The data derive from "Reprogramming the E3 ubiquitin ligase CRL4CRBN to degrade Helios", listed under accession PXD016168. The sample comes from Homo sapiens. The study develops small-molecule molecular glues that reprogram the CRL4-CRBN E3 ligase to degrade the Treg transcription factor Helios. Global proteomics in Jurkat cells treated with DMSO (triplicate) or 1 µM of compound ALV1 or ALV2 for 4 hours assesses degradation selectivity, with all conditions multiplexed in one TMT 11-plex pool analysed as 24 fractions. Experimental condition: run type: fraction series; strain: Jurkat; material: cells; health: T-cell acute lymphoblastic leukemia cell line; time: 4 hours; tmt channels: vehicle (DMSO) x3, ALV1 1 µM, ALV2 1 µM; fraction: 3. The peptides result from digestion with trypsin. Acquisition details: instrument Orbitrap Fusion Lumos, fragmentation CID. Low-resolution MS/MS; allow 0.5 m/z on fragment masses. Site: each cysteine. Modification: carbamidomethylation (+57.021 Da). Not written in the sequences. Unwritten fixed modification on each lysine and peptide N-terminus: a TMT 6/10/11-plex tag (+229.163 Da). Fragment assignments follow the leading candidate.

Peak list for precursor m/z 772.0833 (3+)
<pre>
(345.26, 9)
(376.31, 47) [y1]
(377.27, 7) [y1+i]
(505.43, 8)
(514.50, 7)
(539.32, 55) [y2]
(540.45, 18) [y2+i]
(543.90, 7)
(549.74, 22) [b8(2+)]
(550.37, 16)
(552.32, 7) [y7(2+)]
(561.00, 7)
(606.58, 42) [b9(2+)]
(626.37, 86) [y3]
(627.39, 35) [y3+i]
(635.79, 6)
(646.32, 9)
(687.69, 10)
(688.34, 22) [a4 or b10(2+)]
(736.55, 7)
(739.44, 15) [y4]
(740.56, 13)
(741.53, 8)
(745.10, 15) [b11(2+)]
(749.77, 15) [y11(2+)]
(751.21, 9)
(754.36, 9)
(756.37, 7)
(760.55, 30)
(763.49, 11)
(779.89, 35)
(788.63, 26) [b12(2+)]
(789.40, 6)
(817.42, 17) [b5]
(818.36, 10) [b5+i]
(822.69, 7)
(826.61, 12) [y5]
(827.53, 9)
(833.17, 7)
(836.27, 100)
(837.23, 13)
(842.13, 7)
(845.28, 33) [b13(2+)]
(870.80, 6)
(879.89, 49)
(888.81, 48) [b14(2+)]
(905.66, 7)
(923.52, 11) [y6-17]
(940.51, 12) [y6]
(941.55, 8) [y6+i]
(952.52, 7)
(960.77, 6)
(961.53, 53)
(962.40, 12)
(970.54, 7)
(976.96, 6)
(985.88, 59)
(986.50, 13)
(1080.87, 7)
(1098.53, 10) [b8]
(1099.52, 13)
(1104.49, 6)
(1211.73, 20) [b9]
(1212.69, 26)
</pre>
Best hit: ENDQTPLAIYNSISYK
Certainty: 99%
PTMs: only the fixed ones
Mass error: +1.0 ppm
Cleavages seen: 9 of 15
From protein: Tyrosine-protein kinase JAK2 (JAK2, O60674)
Protein positions: 192-207
Observed mass: 2313.228 Da
Order not shown by the fragments: E1-T5, P6-A8